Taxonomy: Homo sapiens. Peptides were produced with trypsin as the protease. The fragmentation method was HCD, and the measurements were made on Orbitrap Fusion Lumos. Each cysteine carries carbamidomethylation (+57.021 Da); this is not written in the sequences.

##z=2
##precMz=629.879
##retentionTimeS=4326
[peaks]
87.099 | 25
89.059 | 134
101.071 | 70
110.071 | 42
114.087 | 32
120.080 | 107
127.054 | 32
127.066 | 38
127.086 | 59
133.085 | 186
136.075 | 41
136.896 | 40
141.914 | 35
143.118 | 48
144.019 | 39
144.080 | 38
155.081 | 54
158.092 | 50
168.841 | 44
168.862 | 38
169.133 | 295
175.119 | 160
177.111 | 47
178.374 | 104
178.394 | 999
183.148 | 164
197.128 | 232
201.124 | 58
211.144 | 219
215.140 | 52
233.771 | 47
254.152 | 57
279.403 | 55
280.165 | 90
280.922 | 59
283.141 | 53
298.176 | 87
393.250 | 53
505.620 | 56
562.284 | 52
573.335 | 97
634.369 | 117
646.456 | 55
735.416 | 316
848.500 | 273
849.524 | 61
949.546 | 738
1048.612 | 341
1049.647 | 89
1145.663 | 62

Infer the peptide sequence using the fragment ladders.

The precursor m/z of 629.879 at charge 2+ translates to a neutral mass of 1257.743 Da.

From a start of water plus a proton (19.018), the y ions read from the C-terminal end:
y1 175.119: +156.101 = R
y ion 634.369: +459.250 = a stretch of undetermined residues
y ion 735.416: +101.047 = T
y ion 848.500: +113.084 = L/I
y ion 949.546: +101.046 = T
y ion 1048.612: +99.066 = V
y ion 1145.663: +97.051 = P
Delta mass, final y ion to intact peptide (MH+): 113.09 = L/I

What the steps support is LPVTLT<gap 459.250>R; they leave the rest open. Mass does not tell L from I, so L stands for either.

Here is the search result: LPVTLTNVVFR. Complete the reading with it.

Gap 459.250 -> NVVF (459.248)
Total: 1257.745 Da calculated, 1257.743 Da from the precursor.

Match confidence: 99%
Peak annotations: 120.080 imm(F), 158.092 y1-17, 169.133 internal-PV-28, 175.119 y1, 183.148 a2, 197.128 internal-PV, 201.124 internal-VT, 211.144 b2, 215.140 internal-TL, 280.165 internal-PVT-18, 298.176 internal-PVT, 393.250 b4-18, 573.335 y10^2+, 634.369 y5, 735.416 y6, 848.500 y7, 949.546 y8, 1048.612 y9, 1145.663 y10